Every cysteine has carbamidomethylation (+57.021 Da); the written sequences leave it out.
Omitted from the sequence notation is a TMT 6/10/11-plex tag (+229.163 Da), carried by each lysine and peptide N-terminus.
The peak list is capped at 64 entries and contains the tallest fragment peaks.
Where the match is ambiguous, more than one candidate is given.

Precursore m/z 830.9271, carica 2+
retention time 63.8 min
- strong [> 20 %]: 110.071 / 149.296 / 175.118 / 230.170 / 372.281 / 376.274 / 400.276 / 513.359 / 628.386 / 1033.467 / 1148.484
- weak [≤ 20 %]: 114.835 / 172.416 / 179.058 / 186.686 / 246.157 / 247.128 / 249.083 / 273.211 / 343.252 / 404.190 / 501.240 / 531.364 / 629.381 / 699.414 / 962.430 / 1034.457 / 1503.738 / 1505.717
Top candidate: GLIN[Deamidated]AWTAAENDR (confident, 99%)
Modifications: deamidation on N4
Monoisotopic mass: 1659.8419 Da
Error: -1.4 ppm
Matched peaks:
  1033.467 y9
  230.170 cleaved tag
  628.386 b4
  175.118 y1
  400.276 b2
  1148.484 y10
  372.281 a2
  513.359 b3
  699.414 b5
  404.190 y3
  962.430 y8

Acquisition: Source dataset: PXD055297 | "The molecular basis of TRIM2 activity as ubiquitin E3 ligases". Organisms in this study: Homo sapiens and Mus musculus. Sample conditions: method: TMT isobaric labelling, high pH reversed-phase fractionation, nanoLC-MS/MS DDA; fraction: fraction 10. The peptides result from digestion with trypsin. Ion dissociation was performed by HCD.